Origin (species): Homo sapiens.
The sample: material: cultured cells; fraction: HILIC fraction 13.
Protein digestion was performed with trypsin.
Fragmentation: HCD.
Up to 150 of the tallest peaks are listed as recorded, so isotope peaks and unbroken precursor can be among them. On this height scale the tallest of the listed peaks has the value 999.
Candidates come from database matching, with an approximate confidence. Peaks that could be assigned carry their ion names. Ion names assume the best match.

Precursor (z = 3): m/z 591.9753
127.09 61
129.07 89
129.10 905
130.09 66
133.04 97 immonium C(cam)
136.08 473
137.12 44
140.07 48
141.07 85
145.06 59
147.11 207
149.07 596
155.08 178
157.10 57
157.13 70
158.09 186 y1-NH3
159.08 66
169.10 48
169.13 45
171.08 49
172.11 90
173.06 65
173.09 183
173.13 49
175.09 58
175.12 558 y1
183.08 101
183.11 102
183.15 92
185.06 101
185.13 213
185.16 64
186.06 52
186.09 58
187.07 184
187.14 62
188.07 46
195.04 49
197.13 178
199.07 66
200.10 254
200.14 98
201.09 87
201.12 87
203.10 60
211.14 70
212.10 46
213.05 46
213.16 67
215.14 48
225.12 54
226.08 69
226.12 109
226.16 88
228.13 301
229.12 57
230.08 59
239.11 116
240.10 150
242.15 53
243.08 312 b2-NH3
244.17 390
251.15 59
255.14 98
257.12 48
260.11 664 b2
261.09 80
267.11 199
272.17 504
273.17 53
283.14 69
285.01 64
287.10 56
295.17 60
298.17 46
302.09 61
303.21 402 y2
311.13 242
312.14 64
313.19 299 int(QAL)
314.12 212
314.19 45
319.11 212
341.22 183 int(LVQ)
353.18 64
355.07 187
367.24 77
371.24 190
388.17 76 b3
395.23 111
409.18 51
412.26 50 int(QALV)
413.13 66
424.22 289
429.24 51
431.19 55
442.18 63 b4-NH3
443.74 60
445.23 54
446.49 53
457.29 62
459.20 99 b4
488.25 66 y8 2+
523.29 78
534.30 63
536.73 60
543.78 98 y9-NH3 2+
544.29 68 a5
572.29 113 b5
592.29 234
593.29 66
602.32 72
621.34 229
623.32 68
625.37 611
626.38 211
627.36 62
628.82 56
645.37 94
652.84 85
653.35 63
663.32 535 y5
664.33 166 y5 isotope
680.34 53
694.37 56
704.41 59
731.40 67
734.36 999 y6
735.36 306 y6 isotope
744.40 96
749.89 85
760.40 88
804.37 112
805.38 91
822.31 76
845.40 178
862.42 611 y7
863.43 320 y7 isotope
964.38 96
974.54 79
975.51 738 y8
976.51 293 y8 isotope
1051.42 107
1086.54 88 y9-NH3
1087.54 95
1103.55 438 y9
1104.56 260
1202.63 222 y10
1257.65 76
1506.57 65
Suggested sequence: MQQALVQLQAAC(cam)EKR
Assignment confidence: firm
Mods: carbamidomethylation on C12
Chemical formula: C73H128N24O23S2
Calculated mass: 1772.9026 Da
Matched intensity: 36%
Backbone bonds with an ion: 11 of 14
Protein match: Angiomotin (AMOT, Q4VCS5)
Protein positions: 606-620
Species: Homo sapiens
Observed mass: 1772.904 Da
Order taken from the database: M1-Q2, A11-E13